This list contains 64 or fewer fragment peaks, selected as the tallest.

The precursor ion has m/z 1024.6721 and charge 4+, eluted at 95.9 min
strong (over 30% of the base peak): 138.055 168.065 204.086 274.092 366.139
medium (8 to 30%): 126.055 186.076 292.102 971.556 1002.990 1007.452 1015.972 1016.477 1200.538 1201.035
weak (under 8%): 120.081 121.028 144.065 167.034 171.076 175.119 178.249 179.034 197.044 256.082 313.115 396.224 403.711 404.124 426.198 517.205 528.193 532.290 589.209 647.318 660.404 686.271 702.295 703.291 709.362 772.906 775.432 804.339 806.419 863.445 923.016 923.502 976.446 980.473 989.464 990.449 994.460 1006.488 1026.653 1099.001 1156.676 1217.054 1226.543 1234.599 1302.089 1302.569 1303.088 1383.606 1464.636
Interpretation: DQC(+57.02)IVDDITYNVNDTFHK, glycosylated (about 1899 Da of glycan, composition uncertain)
P(correct): 0.90
Peaks accounted for: 120.081 = immonium F; 138.055 = ox HexNAc fragment; 144.065 = ox HexNAc fragment; 168.065 = ox HexNAc-2H2O; 186.076 = ox HexNAc-H2O; 204.086 = ox HexNAc; 366.139 = ox HexHexNAc; 404.124 = b3; 517.205 = b4; 528.193 = ox Hex2HexNAc; 532.290 = y4; 647.318 = y5; 1099.001 = Y0++; 1200.538 = Y1++; 1201.035 = Y1++ isotope; 1302.089 = Y2++

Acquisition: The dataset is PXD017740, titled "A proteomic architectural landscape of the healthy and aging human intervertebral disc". Sample: Homo sapiens. Experimental condition: material: intervertebral disc; extract: 4M guanidine hydrochloride extract, tryptic peptides; fraction: high pH reversed-phase fraction 2. The digestion used trypsin. How were the spectra acquired? On Orbitrap Fusion Lumos, using HCD.